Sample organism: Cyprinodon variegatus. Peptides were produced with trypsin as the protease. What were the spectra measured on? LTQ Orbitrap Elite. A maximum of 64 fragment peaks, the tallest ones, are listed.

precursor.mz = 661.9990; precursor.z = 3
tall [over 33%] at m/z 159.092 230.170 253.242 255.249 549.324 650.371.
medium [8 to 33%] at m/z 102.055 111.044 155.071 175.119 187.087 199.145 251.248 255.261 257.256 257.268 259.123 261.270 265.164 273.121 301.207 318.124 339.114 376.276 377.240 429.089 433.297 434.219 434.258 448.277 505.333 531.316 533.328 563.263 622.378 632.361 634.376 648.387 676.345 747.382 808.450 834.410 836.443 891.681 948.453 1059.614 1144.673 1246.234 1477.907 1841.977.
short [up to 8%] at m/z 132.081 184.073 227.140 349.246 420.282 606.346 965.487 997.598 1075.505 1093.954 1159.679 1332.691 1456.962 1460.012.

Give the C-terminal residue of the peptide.
Arginine (R)

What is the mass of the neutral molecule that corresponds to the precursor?
The neutral mass is 1982.975 Da, from (m/z − 1.00728) × 3.

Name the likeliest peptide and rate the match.
[+229.1629]-AFTTWEANSAIEVC[+57.0215]R, very high

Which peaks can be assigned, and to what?
immonium E: 102.055
immonium W: 159.092
y1: 175.119
cleaved tag: 230.170
int(ANS): 273.121
b1: 301.207
y2-NH3: 318.124
a2: 420.282
y3: 434.219
b2: 448.277
b3-H2O: 531.316
b3: 549.324
y4: 563.263
a4: 622.378
b4-H2O: 632.361
b4: 650.371
y5: 676.345
y6: 747.382
a5: 808.450
y7: 834.410
b5: 836.443
y8: 948.453
b6: 965.487

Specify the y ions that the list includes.
y1, y3, y4, y5, y6, y7 and y8.